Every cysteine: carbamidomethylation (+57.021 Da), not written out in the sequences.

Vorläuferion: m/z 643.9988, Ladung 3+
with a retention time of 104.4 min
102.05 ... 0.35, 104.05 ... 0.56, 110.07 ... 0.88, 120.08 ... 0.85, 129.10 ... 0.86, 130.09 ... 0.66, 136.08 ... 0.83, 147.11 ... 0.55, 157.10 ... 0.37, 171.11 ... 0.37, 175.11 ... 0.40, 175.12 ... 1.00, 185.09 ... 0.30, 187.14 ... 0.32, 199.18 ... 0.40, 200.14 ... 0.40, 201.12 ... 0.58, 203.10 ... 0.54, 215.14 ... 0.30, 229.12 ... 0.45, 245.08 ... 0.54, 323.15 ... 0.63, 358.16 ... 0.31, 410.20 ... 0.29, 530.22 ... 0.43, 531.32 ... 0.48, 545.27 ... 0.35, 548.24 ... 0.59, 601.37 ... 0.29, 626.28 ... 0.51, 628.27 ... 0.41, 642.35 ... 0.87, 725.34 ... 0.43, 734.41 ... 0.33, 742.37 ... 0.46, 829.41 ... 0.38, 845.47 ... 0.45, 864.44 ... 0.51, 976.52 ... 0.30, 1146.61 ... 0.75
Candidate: TTMEAIHGLMSQVIKDR
Posterior probability: 0.99
Also possible: none found
Modified residues: none; Theoretical neutral mass: 1928.9812 Da; Protein match: COP9 signalosome complex subunit 5 (DPMN_030525, A0A9D4M125); Order taken from the database: M3-E4, A5-I6, G8-L9, S11-V13, I14-D16
Peak assignments: 102.05 = imm. E, 104.05 = imm. M, 110.07 = imm. H, 175.11 = a2, 175.12 = y1, 185.09 = b2-H2O, 203.10 = b2, 531.32 = y4, 642.35 = y11^2, 734.41 = y13^2, 845.47 = y7, 864.44 = y15^2, 976.52 = y8, 1146.61 = y10

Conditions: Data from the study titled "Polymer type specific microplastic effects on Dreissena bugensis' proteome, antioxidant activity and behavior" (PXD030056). The specimen is from Dreissena rostriformis bugensis. The sample: material: digestive gland. Digestion protease: trypsin. Mass spectrometer: Q Exactive HF-X.